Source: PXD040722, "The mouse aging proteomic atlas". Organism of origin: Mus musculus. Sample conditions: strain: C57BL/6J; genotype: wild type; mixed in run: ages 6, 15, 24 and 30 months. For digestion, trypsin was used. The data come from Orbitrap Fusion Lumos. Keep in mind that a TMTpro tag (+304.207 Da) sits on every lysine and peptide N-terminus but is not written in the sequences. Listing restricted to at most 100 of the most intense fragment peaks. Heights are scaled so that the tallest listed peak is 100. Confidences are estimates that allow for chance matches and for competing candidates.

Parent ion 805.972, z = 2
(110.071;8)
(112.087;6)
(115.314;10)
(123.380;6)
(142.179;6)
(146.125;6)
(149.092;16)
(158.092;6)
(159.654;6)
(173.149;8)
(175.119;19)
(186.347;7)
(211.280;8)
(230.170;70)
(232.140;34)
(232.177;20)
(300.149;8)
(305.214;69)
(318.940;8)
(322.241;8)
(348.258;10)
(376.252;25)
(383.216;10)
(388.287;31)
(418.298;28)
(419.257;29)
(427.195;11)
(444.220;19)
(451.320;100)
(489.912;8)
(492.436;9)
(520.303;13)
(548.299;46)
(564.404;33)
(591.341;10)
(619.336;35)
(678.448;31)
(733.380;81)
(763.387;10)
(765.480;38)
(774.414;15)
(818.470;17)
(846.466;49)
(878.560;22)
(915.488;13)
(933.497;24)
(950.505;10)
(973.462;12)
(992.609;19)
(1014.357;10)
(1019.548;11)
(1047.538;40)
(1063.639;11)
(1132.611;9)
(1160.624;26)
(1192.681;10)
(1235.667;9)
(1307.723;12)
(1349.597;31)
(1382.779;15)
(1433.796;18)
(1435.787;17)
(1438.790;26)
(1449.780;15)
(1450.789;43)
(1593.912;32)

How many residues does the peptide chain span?
It contains 9 residues.

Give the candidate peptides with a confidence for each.
NEANLSNLK
Confidence in the match: 0.99
Also possible: nothing close

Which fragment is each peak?
305.214,intact tag
419.257,b1
451.320,y1
520.303,a2
548.299,b2
564.404,y2
591.341,a3
619.336,b3
678.448,y3
733.380,b4
765.480,y4
818.470,a5
846.466,b5
878.560,y5
915.488,b6-18
933.497,b6
992.609,y6
1019.548,a7
1047.538,b7
1063.639,y7
1160.624,b8
1192.681,y8

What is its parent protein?
Proteasome activator complex subunit 1 (Psme1, P97371), residues 50 to 58.